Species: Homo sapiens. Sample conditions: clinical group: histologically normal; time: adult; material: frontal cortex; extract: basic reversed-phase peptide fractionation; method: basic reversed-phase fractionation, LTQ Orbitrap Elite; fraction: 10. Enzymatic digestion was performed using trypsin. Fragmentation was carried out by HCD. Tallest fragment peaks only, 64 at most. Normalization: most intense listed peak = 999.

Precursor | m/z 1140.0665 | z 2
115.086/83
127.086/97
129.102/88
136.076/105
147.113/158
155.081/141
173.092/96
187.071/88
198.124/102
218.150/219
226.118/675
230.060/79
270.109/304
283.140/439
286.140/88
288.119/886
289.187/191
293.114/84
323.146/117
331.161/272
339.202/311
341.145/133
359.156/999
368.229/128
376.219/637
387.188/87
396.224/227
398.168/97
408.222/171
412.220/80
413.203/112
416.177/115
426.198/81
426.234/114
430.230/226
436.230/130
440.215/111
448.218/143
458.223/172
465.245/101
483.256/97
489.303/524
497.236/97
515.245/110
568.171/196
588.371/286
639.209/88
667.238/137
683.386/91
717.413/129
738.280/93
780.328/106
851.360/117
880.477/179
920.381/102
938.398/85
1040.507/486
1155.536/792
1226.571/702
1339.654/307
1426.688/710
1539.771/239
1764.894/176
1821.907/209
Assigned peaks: 147.113 -> y1, 218.150 -> y2, 289.187 -> y3, 376.219 -> y4, 489.303 -> y5, 588.371 -> y6, 717.413 -> y7, 880.477 -> y8, 1040.507 -> y9, 1155.536 -> y10, 1226.571 -> y11, 1339.654 -> y12, 1426.688 -> y13, 1539.771 -> y14, 1764.894 -> y16, 1821.907 -> y17, 173.092 -> b2, 288.119 -> b3, 359.156 -> b4, 458.223 -> b5, 515.245 -> b6, 129.102 -> y1-H2O, 155.081 -> b2-H2O, 270.109 -> b3-H2O, 341.145 -> b4-H2O, 440.215 -> b5-H2O, 497.236 -> b6-H2O, 331.161 -> a4, 430.230 -> a5, 187.071 -> int(DA), 198.124 -> int(PQ-CO), 226.118 -> int(PQ), 283.140 -> int(GPQ), 286.140 -> int(DAV), 293.114 -> int(YE), 339.202 -> int(PQL), 387.188 -> int(TDAV), 396.224 -> int(GPQL), 426.234 -> int(PQLS), 568.171 -> int(N(+0.98)C(+57.02)YE), 136.076 -> immonium Y
Sequence: ATDAVGPQLSLAN(+0.98)C(+57.02)YEVLSAAK
Confidence in the match: near certain, 99%
Modifications: deamidation on N13 and carbamidomethylation on C14 | Error: +1.5 ppm | Intensity explained: 83% | Bond coverage: 19 of 21 | From protein: Kelch repeat and BTB domain-containing protein 11 (KBTBD11, O94819) | Position in protein: 223-244 | Organism: Homo sapiens | Neutral mass: 2278.118 Da | Order not shown by the fragments: A1-T2, P7-Q8